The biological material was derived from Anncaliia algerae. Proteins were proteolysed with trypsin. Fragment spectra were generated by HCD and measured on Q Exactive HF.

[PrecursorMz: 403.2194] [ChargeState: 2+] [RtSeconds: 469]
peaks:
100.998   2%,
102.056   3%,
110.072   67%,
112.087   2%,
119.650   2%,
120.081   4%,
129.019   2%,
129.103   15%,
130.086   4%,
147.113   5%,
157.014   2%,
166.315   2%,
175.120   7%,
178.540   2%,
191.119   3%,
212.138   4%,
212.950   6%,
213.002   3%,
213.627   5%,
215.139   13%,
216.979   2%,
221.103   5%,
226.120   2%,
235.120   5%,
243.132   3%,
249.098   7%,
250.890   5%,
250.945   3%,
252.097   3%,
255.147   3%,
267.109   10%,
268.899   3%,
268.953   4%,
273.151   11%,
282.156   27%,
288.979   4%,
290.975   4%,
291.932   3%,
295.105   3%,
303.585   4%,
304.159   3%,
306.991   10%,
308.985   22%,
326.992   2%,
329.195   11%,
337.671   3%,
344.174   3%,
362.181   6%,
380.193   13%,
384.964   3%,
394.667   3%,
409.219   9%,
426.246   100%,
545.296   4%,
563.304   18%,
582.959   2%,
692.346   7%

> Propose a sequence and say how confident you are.
1. IEHPGPR - 90%

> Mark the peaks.
m/z 175.120: y1
m/z 329.195: y3
m/z 426.246: y4
m/z 213.627: y4²⁺
m/z 563.304: y5
m/z 282.156: y5²⁺
m/z 692.346: y6
m/z 243.132: b2
m/z 380.193: b3
m/z 255.147: y2-NH3
m/z 409.219: y4-NH3
m/z 337.671: y6-H2O²⁺
m/z 362.181: b3-H2O
m/z 215.139: a2
m/z 235.120: int. HP
m/z 249.098: int. EH-H2O
m/z 267.109: int. EH
m/z 102.056: immonium E
m/z 110.072: immonium H
m/z 112.087: immonium R-NH3

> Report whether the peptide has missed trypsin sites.
There are none.